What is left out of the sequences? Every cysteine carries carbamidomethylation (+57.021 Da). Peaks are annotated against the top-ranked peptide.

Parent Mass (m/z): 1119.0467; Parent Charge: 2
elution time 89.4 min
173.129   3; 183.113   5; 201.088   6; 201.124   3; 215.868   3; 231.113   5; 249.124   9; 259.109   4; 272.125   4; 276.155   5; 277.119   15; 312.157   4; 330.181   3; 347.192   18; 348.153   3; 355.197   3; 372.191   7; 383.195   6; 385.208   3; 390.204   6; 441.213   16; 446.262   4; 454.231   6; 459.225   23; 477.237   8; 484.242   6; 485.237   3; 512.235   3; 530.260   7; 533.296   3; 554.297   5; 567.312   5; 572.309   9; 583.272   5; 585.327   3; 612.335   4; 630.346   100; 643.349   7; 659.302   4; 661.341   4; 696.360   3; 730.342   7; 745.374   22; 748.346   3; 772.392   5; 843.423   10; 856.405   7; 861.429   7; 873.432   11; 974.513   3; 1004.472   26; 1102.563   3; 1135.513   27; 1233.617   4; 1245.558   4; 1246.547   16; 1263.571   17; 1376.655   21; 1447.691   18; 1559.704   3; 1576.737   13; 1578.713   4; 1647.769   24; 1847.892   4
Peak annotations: 173.129 = LS-CO internal, 183.113 = LS-H2O internal, 201.088 = AE internal, 201.124 = LS internal, 249.124 = a2, 259.109 = b2-H2O, 272.125 = AEA internal, 276.155 = y2, 277.119 = b2, 347.192 = y3, 355.197 = PSVA internal, 372.191 = b3-H2O, 385.208 = IAEA internal, 390.204 = b3, 446.262 = y4, 459.225 = b4-H2O, 477.237 = b4, 484.242 = PSVAE internal, 533.296 = y5, 572.309 = b5-H2O, 612.335 = y6-H2O, 630.346 = y6, 643.349 = b6-H2O, 745.374 = y7, 772.392 = b7-H2O, 843.423 = b8-H2O, 856.405 = y8-NH3, 861.429 = b8, 873.432 = y8, 974.513 = b9, 1004.472 = y9, 1135.513 = y10, 1233.617 = b11, 1245.558 = y11-H2O, 1246.547 = y11-NH3, 1263.571 = y11, 1376.655 = y12, 1447.691 = y13, 1559.704 = y14-NH3, 1576.737 = y14, 1647.769 = y15, 1847.892 = y17
Suggested sequence: EFLSIAEALQMMQDPSVAEK, firm
PTMs: none
Calculated monoisotopic mass: 2236.0756 Da
Share of listed intensity explained: 83%
Taxon: Segatella baroniae
Precursor neutral mass: 2236.079 Da
Stretches of unproven order: E1-F2, E19-K20

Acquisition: organism=Segatella baroniae B14. Conditions of this sample: strain: B14; material: cells; medium: M2-B. The proteins underwent trypsin digestion. MS2 spectra: HCD, acquired on Q Exactive HF.